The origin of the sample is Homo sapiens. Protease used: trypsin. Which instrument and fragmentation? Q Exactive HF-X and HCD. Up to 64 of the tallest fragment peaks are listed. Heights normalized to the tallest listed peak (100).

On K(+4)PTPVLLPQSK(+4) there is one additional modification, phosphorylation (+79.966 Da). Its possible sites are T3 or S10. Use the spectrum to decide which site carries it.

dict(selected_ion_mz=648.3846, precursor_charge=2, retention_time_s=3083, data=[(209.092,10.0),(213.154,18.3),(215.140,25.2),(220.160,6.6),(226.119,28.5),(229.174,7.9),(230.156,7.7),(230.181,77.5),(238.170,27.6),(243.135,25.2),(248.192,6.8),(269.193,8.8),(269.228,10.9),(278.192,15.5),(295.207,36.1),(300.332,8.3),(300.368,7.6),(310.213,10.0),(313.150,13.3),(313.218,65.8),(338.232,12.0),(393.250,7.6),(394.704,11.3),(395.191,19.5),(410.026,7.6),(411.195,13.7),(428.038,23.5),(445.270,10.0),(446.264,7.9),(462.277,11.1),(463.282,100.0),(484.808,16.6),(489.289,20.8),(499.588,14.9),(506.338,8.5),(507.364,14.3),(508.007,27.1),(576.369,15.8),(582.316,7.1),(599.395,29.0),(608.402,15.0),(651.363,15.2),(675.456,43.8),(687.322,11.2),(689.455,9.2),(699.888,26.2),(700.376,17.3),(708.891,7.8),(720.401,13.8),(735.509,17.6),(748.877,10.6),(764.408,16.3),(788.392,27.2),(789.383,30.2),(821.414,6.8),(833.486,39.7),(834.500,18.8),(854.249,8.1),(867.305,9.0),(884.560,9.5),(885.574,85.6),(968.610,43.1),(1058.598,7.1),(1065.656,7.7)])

Modification at T3 explains y4 at 463.282, b7 at 833.486 and y8 at 885.574; modification at S10 does not. site: T3 | peptide: K(+4)PT(ph)PVLLPQSK(+4).

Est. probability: 99%
Annotation:
| m/z | ion |
|---|---|
| 463.282 | y4 |
| 885.574 | y8 |
| 230.181 | b2 |
| 313.218 | b3-H3PO4 |
| 968.610 | y9-H3PO4 |
| 833.486 | b7 |
| 599.395 | prec-H3PO4^2 |
| 226.119 | internal-PQ |
| 238.170 | y2 |
| 213.154 | b2-NH3 |
| 735.509 | b7-H3PO4 |
| 484.808 | y9-H3PO4^2 |
| 576.369 | y5 |
| 720.401 | b6 |
| 411.195 | b3 |
| 313.150 | internal-PQS |
| 445.270 | y4-H2O |
| 310.213 | internal-PVL |
| 689.455 | y6 |
| 1065.656 | y10-H3PO4 |
| 1058.598 | b9 |
| 220.160 | y2-H2O |